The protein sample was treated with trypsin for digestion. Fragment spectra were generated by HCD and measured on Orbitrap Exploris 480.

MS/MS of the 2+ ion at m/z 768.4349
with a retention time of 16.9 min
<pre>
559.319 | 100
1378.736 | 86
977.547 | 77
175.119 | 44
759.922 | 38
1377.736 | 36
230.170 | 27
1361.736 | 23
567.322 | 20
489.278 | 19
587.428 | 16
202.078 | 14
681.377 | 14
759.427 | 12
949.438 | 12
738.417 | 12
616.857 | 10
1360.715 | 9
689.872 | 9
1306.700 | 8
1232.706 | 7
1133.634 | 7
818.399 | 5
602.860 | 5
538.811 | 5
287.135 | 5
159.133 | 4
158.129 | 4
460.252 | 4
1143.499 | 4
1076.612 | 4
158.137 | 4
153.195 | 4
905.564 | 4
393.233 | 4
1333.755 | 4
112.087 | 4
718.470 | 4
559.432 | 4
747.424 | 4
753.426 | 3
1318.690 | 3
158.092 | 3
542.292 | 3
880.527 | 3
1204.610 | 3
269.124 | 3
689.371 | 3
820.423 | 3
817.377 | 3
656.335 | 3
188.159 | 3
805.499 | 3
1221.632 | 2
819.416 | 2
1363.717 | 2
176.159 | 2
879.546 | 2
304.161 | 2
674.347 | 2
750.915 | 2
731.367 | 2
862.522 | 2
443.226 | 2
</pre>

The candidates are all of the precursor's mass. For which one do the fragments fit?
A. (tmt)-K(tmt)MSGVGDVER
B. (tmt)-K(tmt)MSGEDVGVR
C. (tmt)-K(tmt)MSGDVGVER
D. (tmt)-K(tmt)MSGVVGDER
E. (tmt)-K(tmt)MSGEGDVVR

C. Matching b and y ions: 16 for A, 11 for B, 22 for C, 14 for D and 11 for E.

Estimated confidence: 0.99
Explained peaks: [(112.087, "R-NH3 immonium"), (158.092, "y1-NH3"), (175.119, "y1"), (230.170, "intact tag"), (287.135, "y2-NH3"), (304.161, "y2"), (443.226, "y4-NH3"), (460.252, "y4"), (489.278, "b5(2+)"), (538.811, "b6(2+)"), (542.292, "y5-NH3"), (559.319, "y5"), (559.432, "a1"), (567.322, "b7(2+)"), (587.428, "b1"), (616.857, "b8(2+)"), (656.335, "y6-H2O"), (674.347, "y6"), (681.377, "b9(2+)"), (718.470, "b2"), (731.367, "y7"), (759.427, "prec-H2O(2+)"), (759.922, "prec-NH3(2+)"), (805.499, "b3"), (818.399, "y8"), (862.522, "b4"), (949.438, "y9"), (977.547, "b5"), (1076.612, "b6"), (1133.634, "b7"), (1232.706, "b8"), (1333.755, "a9"), (1361.736, "b9")]